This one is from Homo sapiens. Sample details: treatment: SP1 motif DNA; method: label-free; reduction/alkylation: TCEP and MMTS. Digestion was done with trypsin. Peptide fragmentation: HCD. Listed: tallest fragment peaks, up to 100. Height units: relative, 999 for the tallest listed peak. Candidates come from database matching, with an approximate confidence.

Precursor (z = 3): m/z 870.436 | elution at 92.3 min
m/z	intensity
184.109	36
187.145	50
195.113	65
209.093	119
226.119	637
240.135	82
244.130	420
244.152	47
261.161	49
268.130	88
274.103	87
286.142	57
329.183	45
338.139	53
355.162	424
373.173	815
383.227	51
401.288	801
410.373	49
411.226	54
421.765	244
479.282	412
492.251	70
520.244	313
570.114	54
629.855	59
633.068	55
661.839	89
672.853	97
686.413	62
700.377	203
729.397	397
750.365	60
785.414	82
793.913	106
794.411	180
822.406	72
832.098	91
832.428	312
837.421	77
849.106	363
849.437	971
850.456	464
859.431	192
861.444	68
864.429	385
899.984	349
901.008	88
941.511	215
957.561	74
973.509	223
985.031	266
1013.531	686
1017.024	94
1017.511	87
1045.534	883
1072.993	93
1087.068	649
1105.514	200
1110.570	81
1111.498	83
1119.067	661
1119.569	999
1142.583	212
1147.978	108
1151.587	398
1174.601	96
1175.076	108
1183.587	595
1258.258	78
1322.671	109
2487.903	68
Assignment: DKEFGSM[Oxidation]VLELNASDDRGIDIIR (confidence 0.99)
From protein: Replication factor C subunit 5 (RFC5, P40937)
Position in protein: 80-102
Species: Homo sapiens
Measured neutral mass: 2608.286 Da
Residues whose order the peaks leave open: N12-D15, G18-D20, I21-R23
Marked peaks: 226.119 b2-H2O | 244.130 b2 | 274.103 int. ASD | 286.142 int. GID | 355.162 b3-H2O | 373.173 b3 | 401.288 y3 | 421.765 y7²⁺ | 479.282 y8²⁺ | 520.244 b4 | 672.853 y12²⁺ | 686.413 y6 | 729.397 y13²⁺ | 793.913 y14²⁺ | 794.411 y14²⁺ M+1 | 832.098 y22³⁺ | 849.106 prec-CH4SO³⁺ | 849.437 prec-CH4SO³⁺ M+1 | 850.456 y15²⁺ | 864.429 prec-H2O³⁺ | 899.984 y16²⁺ | 941.511 y17-CH4SO²⁺ | 957.561 y8 | 973.509 y17²⁺ | 985.031 y18-CH4SO²⁺ | 1013.531 y19-CH4SO²⁺ | 1017.024 y18²⁺ | 1045.534 y19²⁺ | 1087.068 y20-CH4SO²⁺ | 1110.570 y20-NH3²⁺ | 1119.067 y20²⁺ | 1119.569 y20²⁺ M+1 | 1142.583 y10-NH3 | 1151.587 y21-CH4SO²⁺ | 1175.076 y21-NH3²⁺ | 1183.587 y21²⁺